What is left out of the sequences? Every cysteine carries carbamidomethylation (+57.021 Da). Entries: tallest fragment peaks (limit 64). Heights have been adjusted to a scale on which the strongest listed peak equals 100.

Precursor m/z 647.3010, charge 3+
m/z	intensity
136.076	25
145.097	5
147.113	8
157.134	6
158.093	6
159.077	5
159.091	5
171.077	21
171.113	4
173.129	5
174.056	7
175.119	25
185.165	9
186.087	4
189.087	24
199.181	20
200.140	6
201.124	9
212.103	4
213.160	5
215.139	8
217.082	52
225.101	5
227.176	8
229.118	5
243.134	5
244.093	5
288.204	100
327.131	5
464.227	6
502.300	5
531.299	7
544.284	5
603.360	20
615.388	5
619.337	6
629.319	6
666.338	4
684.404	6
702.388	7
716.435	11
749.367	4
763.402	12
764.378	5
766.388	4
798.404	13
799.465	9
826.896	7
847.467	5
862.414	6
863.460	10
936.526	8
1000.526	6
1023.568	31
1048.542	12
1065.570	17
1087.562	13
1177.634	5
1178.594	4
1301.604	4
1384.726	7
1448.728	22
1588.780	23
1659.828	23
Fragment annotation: 175.119 y1 +R | 288.204 y2 +L | 502.300 y4 +VD | 615.388 y5 +I | 716.435 y6 +T | 863.460 y7 +M(ox) | 1000.526 y8 +H | 1087.562 y9 +S | 544.284 y9++ | 1448.728 y12 +FDV | 826.896 y14++ +GM(ox) | 862.414 y15++ +A | 217.082 b2 +TD | 158.093 y1-NH3 | 799.465 y7-CH4SO | 936.526 y8-CH4SO | 1023.568 y9-CH4SO | 1384.726 y12-CH4SO | 1588.780 y14-CH4SO | 1659.828 y15-CH4SO | 327.131 b4-H2O | 189.087 a2 | 185.165 internal-IV-CO | 201.124 internal-DL-CO | 213.160 internal-IV | 215.139 internal-TI | 225.101 internal-SH | 229.118 internal-DL | 244.093 internal-DAG
Top hit: TDAGM(ox)FDVSHM(ox)TIVDLR 0.98
Mods: oxidation on M5 and oxidation on M11 | Molecular formula: C81H130N22O29S2 | Precursor mass error: -0.2 ppm | Matched intensity: 61% | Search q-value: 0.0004 | Precursor neutral mass: 1938.881 Da | Residues the ladder does not order: T1-D2, G4-M5, F6-V8, V14-D15

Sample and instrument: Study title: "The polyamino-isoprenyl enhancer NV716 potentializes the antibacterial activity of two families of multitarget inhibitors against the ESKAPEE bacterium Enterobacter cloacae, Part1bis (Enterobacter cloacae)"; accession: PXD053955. The sample is from Enterobacter cloacae. Conditions of this sample: strain: ATCC 23355; material: cell lysate; extract: streptavidin enrichment of click-labelled proteins. The digestion used trypsin. Spectra from Q Exactive Plus. Charge deconvolution was applied to those fragments whose charge was readable.